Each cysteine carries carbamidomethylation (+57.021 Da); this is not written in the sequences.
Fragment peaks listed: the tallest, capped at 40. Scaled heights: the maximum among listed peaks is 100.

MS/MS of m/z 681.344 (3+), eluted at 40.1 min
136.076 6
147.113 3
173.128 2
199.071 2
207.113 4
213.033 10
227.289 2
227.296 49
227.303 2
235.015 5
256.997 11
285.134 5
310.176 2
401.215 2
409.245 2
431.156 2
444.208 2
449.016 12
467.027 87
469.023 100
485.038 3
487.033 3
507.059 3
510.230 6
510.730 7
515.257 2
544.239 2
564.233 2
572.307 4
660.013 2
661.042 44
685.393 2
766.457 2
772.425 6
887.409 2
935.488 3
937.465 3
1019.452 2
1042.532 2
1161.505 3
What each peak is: 147.11 [y1 +K]; 766.46 [y7]; 1042.53 [y9 +M(+15.99)E]; 285.13 [b2 +FH]; 887.41 [b8]; 444.21 [b8 2+]; 660.01 [prec-CH4SO 3+]
Best match: FHISPTGM(+15.99)IM(+15.99)EGAQLHIK
Certainty: probable
Matched intensity: 4%
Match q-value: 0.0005
Protein match: Platelet endothelial cell adhesion molecule (PECAM1, P16284)
Observed mass: 2041.010 Da
Stretches of unproven order: F1-H2, I3-M8, M10-E11, G12-I17

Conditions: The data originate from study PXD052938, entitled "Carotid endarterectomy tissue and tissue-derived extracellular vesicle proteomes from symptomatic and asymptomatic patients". The origin of the sample is Homo sapiens. Enzyme used for proteolysis: trypsin. For these measurements the instrument was Orbitrap Exploris 480 and fragmentation was done by HCD.